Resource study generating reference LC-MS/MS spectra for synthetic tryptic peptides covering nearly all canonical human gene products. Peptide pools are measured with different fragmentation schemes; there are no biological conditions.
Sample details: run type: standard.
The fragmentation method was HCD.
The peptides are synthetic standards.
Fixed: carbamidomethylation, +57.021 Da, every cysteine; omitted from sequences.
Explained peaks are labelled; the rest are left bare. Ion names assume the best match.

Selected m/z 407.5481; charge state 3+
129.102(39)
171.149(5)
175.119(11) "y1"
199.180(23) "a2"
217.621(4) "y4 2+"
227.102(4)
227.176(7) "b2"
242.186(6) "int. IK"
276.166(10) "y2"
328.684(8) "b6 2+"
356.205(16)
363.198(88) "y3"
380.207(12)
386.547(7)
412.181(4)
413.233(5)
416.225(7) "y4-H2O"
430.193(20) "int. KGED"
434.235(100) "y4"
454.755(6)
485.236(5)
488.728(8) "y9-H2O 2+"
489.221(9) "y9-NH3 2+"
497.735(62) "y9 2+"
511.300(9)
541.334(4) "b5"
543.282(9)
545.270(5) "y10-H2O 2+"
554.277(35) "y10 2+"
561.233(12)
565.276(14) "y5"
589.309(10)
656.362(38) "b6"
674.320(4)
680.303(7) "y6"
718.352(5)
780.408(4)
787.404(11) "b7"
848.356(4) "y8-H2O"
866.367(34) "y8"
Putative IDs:
1. IIKGEDMASTR (0.99)
Mass error: -0.5 ppm | Backbone bonds with an ion: 9 of 10 | Observed mass: 1219.622 Da